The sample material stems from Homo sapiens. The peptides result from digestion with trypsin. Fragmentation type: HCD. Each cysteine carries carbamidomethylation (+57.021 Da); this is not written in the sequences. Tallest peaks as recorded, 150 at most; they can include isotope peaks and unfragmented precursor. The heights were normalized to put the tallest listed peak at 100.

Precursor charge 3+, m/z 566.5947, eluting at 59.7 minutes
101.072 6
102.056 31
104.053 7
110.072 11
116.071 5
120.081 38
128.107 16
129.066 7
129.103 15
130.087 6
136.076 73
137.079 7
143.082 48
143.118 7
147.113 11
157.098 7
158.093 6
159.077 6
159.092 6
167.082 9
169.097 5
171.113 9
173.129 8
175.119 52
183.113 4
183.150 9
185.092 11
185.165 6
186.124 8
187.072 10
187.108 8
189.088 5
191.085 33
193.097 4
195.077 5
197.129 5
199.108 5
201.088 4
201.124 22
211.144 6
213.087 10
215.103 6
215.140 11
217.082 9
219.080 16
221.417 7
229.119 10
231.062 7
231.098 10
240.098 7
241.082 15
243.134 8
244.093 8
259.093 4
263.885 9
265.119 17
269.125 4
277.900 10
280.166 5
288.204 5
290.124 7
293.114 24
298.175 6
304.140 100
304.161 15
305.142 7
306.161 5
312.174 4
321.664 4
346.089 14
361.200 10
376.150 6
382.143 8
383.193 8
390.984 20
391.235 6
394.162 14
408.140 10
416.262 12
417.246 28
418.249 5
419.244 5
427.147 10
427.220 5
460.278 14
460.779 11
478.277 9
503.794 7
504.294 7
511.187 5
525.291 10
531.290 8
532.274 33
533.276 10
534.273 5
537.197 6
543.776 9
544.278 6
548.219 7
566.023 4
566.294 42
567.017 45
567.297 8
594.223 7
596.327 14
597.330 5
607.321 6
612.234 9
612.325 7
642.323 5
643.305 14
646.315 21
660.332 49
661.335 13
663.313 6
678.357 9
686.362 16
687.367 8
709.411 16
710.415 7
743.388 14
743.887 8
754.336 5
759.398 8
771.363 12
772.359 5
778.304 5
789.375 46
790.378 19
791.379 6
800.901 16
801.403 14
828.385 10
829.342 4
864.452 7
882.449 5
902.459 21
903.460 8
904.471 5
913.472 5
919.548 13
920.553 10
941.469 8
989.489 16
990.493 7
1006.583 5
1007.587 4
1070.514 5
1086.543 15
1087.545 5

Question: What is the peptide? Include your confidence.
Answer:
1) SMYETPSLEQDLER [high]

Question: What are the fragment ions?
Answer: immonium Q at 101.07, immonium E at 102.06, immonium M at 104.05, immonium Y at 136.08, immonium Y isotope at 137.08, y1-NH3 at 158.09, y1 at 175.12, a2 at 191.09, b2 at 219.08, internal PSL-H2O at 280.17, internal PSL at 298.18, y2 at 304.16, y5-H2O(2+) at 321.66, internal YET-H2O at 376.15, b3 at 382.14, internal YET at 394.16, y3 at 417.25, y3 isotope at 418.25, internal PSLE at 427.22, b4 at 511.19, y4 at 532.27, y4 isotope at 533.28, y9(2+) at 543.78, y9(2+) isotope at 544.28, b5-H2O at 594.22, b5 at 612.23, y5-H2O at 642.32, y5-NH3 at 643.31, y5 at 660.33, y5 isotope at 661.34, y6-H2O at 771.36, y6-H2O isotope at 772.36, b7-H2O at 778.30, y6 at 789.38, y6 isotope at 790.38, y6 2nd isotope at 791.38, y7 at 902.46, y7 isotope at 903.46, y7 2nd isotope at 904.47, y8 at 989.49, y8 isotope at 990.49, y9 at 1086.54, y9 isotope at 1087.55

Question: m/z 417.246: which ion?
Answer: The peak at m/z 417.246 comes from y3, that is, the last 3 residues (LER), charge 1+.